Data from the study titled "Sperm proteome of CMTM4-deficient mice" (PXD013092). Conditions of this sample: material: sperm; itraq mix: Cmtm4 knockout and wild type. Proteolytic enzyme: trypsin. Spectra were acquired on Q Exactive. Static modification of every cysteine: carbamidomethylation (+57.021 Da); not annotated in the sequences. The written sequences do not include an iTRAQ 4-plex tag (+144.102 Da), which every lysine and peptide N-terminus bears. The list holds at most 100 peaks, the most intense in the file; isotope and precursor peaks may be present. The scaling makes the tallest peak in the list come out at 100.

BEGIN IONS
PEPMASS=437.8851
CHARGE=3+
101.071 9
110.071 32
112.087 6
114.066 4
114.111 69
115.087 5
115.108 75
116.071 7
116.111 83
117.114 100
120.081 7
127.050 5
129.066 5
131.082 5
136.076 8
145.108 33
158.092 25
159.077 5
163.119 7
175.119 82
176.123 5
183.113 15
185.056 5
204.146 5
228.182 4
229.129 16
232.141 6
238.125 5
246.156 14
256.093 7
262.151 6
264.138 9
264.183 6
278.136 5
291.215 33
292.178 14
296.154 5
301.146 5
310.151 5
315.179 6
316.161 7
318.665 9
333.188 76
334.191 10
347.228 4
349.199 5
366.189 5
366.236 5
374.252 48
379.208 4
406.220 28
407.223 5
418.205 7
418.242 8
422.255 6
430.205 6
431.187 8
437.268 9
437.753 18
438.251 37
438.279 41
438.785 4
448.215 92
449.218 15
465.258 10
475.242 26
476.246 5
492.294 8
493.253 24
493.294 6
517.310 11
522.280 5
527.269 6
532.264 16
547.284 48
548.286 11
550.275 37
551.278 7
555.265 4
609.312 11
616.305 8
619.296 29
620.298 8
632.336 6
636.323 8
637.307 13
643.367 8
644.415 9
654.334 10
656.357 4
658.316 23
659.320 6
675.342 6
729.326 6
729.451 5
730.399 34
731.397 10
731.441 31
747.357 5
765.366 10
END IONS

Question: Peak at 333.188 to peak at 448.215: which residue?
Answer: The interval measures 115.027 and matches aspartate (D), residue mass 115.027.

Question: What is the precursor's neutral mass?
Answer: Subtract 1.00728 from the m/z and multiply the result by 3: 1310.633 Da.

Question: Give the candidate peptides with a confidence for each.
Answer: FGGSGSQVDSAR [0.99]

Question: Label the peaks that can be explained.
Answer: 175.119 y1, 246.156 y2, 333.188 y3, 448.215 y4, 547.284 y5, 675.342 y6, 292.178 b1, 349.199 b2, 406.220 b3, 493.253 b4, 550.275 b5, 637.307 b6, 765.366 b7, 158.092 y1-17, 229.129 y2-17, 315.179 y3-18, 316.161 y3-17, 430.205 y4-18, 431.187 y4-17, 658.316 y6-17, 475.242 b4-18, 532.264 b5-18, 619.296 b6-18, 747.357 b7-18, 264.183 a1, 465.258 a4, 522.280 a5, 609.312 a6, 131.082 internal SA-28, 159.077 internal SA, 101.071 imm Q, 112.087 imm R-17, 120.081 imm F, 145.108 tag ion, 114.111 reporter, 115.108 reporter, 116.111 reporter, 117.114 reporter, 176.123 y1 iso1, 334.191 y3 iso1, 407.223 b3 iso1, 449.218 y4 iso1, 476.246 b4-18 iso1, 548.286 y5 iso1, 551.278 b5 iso1, 620.298 b6-18 iso1, 659.320 y6-17 iso1

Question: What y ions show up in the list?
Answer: y1, y2, y3, y4, y5 and y6.

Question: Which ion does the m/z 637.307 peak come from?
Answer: m/z 637.307 represents b6, namely the first 6 residues (FGGSGS), charge 1+.

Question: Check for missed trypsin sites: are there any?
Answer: No.